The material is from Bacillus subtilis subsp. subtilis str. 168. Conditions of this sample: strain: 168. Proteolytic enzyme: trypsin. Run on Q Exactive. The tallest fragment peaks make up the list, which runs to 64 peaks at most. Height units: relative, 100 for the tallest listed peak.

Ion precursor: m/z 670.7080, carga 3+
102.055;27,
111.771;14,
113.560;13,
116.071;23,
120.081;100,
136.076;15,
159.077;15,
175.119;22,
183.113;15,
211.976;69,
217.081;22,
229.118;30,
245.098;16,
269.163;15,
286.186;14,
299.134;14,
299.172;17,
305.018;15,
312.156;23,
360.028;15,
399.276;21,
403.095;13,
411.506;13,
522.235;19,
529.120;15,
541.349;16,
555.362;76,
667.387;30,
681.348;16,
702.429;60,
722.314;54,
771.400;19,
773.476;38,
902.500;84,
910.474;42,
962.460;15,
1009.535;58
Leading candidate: LPM[Oxidation]PIVENVVEAFGVLPR[Methyl] 0.70
Neutral mass: 2009.102 Da
Peak assignments: 102.055 = E immonium | 120.081 = F immonium | 229.118 = int. VE | 245.098 = int. PM[Oxidation] | 269.163 = y2-17 | 286.186 = y2 | 399.276 = y3 | 555.362 = y5 | 667.387 = b6 | 702.429 = y6 | 773.476 = y7 | 902.500 = y8 | 910.474 = b8 | 1009.535 = b9